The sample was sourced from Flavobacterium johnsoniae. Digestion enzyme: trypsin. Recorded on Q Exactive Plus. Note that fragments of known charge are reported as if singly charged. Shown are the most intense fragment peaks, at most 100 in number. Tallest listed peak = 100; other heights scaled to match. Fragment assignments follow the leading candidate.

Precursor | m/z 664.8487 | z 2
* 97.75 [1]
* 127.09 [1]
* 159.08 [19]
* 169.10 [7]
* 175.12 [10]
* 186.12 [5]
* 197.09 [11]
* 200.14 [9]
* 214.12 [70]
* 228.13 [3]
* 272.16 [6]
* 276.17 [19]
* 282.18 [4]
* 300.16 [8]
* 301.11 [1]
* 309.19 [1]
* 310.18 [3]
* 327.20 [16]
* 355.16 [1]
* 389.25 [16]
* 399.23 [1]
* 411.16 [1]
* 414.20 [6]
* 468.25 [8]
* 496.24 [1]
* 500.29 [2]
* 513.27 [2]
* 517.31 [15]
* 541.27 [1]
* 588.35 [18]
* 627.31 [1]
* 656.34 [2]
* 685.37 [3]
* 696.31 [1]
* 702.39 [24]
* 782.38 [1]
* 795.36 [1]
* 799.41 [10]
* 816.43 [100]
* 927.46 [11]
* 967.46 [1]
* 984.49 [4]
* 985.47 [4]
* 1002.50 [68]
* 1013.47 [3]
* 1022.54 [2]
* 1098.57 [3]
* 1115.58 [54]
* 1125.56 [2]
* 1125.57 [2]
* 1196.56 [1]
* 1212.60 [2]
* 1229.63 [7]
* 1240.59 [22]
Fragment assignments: 175.12 (y1 +R) | 276.17 (y2 +T) | 389.25 (y3 +I) | 517.31 (y4 +Q) | 588.35 (y5 +A) | 702.39 (y6 +N) | 816.43 (y7 +N) | 1002.50 (y8 +E[Carbamidomethyl]) | 1115.58 (y9 +L) | 1229.63 (y10 +N) | 214.12 (b2 +VN) | 327.20 (b3 +L) | 513.27 (b4 +E[Carbamidomethyl]) | 627.31 (b5 +N) | 500.29 (y4-NH3) | 685.37 (y6-NH3) | 799.41 (y7-NH3) | 984.49 (y8-H2O) | 985.47 (y8-NH3) | 1212.60 (y10-NH3) | 197.09 (b2-NH3) | 309.19 (b3-H2O) | 310.18 (b3-NH3) | 496.24 (b4-NH3) | 795.36 (b7-NH3) | 186.12 (a2) | 656.34 (precursor-NH3²⁺) | 200.14 (internal NL-CO) | 228.13 (internal NL) | 272.16 (internal LE[Carbamidomethyl]-CO) | 300.16 (internal LE[Carbamidomethyl]) | 301.11 (internal E[Carbamidomethyl]N) | 414.20 (internal NLE[Carbamidomethyl])
Plausible peptides:
#1 VNLE[Carbamidomethyl]NNAQITR (confidence 90%)
Modified residues: carbamidomethylation on E4; Theoretical neutral mass: 1327.6844 Da; Share of listed intensity explained: 84%; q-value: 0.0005; Protein match: RemA (remA, A5FLS4); Protein positions: 1421-1431; Observed mass: 1327.683 Da; Order not fixed by the main ion series: none